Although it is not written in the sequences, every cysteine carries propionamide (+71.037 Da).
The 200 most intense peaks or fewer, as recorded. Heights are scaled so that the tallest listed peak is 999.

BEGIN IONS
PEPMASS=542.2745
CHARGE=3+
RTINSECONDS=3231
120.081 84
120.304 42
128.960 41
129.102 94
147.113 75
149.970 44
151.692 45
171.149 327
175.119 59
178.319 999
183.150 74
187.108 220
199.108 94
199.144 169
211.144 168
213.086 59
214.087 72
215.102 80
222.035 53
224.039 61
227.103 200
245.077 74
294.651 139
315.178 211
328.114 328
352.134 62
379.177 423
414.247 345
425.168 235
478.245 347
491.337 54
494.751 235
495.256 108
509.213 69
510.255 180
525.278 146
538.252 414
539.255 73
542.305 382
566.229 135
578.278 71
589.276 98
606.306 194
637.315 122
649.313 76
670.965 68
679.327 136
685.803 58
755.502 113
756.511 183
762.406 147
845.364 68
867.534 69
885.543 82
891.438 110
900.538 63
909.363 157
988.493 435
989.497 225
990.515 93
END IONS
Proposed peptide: PDDPLVPEIAHMYK (0.99)
Mass error: +3.1 ppm
Explained intensity: 33%
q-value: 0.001
Specificity: one end was not made by the enzyme
Interpreted peaks: y8 988.493, b5 538.252, b3 328.114, b4 425.168, y8(2+) 494.751, y8 iso1 989.497, a5 510.255, y6 762.406, internal PEIAHM 679.327, b6 637.315, y7 891.438, y8(2+) iso1 495.256, y1-H2O 129.102, y5 649.313, y1 147.113, b5 iso1 539.255, y4 578.278, b2 213.086

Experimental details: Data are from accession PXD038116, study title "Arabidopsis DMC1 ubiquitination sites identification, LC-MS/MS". The peptides result from digestion with trypsin. Instrument for these spectra: Orbitrap Fusion Lumos.